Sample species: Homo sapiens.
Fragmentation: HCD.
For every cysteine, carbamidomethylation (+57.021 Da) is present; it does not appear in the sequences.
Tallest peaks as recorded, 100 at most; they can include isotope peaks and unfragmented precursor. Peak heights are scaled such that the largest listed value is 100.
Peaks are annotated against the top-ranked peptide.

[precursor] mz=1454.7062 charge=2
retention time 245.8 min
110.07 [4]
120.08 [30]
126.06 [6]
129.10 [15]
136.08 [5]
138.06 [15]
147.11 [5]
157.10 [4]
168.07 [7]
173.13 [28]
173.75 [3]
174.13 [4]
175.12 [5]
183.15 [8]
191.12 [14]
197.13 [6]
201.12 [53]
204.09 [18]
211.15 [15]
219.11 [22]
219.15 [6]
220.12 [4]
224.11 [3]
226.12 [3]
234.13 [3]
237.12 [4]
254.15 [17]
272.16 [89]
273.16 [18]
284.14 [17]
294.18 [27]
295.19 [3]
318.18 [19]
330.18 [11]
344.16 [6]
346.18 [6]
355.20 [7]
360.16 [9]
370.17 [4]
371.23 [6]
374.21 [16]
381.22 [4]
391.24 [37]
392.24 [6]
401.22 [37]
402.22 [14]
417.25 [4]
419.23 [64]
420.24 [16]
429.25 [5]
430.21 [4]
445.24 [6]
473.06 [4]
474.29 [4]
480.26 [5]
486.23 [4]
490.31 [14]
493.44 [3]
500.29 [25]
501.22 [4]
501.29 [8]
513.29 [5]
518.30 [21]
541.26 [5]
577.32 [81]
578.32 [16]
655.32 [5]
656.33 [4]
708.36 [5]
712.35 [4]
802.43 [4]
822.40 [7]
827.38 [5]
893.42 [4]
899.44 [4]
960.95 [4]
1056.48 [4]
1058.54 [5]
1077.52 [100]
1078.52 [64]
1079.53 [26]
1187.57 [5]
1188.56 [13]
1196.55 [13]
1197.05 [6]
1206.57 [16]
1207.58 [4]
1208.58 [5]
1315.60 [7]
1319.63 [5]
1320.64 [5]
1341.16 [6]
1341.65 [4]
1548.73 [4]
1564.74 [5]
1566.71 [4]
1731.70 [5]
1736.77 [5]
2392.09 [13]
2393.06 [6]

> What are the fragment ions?
ion	m/z
y1 +K	147.11
y2 +F	294.18
y3 +W	480.26
y4 +P	577.32
y5 +M	708.36
y6 +N	822.40
y7 +A	893.42
y9 +PS	1077.52
y10 +E	1206.57
y11 +L	1319.63
y13 +NM	1564.74
y15 +GD	1736.77
b2 +TV	201.12
b3 +A	272.16
b4 +F	419.23
b5 +V	518.30
y1-H2O	129.10
y10-H2O	1188.56
b3-H2O	254.15
b4-H2O	401.22
b5-H2O	500.29
a2	173.13
a4	391.24
a5	490.31
int PI-CO	183.15
int AF-CO	191.12
int VP	197.13
int PI	211.15
int AF	219.11
int PW	284.14
int VAF	318.18
int PISG	355.20
int PSAN	370.17
int VAFV	417.25
int PISGWN	655.32
Imm-F	120.08
a2+i	174.13
int AF+i	220.12
b3+i	273.16
y2+i	295.19
a4+i	392.24
b4-H2O+i	402.22
b4+i	420.24
b5-H2O+i	501.29
y4+i	578.32
y9+i	1078.52
y9+2i	1079.53
y10+i	1207.58
y10+2i	1208.58
y11+i	1320.64

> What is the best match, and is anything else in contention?
1. TVAFVPISGWNGDNMLEPSANMPWFK - near certain

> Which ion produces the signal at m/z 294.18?
You are looking at y2 at m/z 294.18, which corresponds to the last 2 residues (FK), charge 1+.